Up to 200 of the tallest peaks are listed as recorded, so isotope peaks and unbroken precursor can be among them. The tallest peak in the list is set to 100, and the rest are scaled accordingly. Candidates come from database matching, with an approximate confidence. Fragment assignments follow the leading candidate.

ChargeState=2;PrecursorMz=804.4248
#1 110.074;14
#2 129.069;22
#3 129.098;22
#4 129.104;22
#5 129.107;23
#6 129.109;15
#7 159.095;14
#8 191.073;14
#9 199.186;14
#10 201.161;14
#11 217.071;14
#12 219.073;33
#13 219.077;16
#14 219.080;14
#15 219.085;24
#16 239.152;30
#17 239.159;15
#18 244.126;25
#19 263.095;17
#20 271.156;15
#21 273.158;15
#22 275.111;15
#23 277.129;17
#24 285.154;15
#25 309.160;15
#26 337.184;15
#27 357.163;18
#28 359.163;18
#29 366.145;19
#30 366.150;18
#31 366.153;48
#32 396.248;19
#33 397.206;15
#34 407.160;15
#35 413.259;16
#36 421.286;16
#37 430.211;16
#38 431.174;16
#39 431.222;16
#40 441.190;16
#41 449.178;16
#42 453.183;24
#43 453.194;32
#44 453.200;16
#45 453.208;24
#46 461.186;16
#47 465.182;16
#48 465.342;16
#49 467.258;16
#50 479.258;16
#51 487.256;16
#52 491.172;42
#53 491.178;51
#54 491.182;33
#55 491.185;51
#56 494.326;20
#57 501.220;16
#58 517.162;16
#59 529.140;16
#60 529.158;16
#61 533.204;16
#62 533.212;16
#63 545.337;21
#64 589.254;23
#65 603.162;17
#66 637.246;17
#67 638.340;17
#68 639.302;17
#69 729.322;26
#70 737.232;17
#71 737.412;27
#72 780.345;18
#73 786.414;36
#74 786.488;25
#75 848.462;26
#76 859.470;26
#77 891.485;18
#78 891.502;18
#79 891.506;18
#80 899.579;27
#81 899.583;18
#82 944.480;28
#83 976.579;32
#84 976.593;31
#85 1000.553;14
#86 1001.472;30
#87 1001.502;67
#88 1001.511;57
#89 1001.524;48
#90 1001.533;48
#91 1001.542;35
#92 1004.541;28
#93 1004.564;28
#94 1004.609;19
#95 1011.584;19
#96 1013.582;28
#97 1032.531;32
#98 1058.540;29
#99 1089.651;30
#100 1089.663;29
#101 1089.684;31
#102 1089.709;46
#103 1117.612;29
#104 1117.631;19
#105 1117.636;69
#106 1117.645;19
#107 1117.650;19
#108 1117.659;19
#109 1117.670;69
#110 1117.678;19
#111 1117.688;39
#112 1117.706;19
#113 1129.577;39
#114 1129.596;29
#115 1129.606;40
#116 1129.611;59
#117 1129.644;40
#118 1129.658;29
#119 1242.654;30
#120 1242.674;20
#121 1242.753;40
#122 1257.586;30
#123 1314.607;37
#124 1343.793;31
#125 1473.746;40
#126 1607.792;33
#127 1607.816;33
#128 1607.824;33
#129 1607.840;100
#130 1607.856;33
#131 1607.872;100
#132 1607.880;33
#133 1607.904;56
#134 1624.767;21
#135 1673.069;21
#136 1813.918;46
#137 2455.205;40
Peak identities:
* 219.08 = b(2)
* 366.15 = b(3)
* 491.18 = y(4)
* 891.49 = b(8)
* 944.48 = y(8)
* 976.58 = a(9)
* 1001.51 = y(9)
* 1004.56 = b(9)
* 1089.66 = a(10)
* 1117.66 = b(10)
* 1129.61 = y(10)
* 1242.67 = y(11)
* 1607.84 = precursor
Ranked matches:
* SMFLKGARLIPEMD, probability 0.90
Modified residues: none
Chemical formula: C71H118N18O20S2
Monoisotopic mass: 1606.8211 Da
Mass error: +8.7 ppm
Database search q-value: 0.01
Source protein: Hypoxia up-regulated protein 1 (HYOU1, Q9Y4L1)
Protein positions: 833-846
Organism: Homo sapiens
Neutral mass: 1606.835 Da

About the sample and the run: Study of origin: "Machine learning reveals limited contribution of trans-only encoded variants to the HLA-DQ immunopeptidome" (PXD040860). This sample is of Homo sapiens origin. HLA-DQ affinity purification with SPVL3 antibody from cell pellets, acid elution, offline C18 RP-HPLC fractionation at pH 2 (2-min fractions), with iRT peptides added; nanoLC C18 gradient, TripleTOF 5600, positive mode IDA with CID. Sample details: run type: fraction series; strain: IHW09013; material: HLA-homozygous B lymphoblastoid cells; medium: RPMI with 15% fetal bovine serum and sodium pyruvate; extract: HLA-DQ-bound peptides (SPVL3 antibody affinity eluate); fraction: RP-HPLC fraction 23. Digestion enzyme: none used. Spectra from TripleTOF 5600.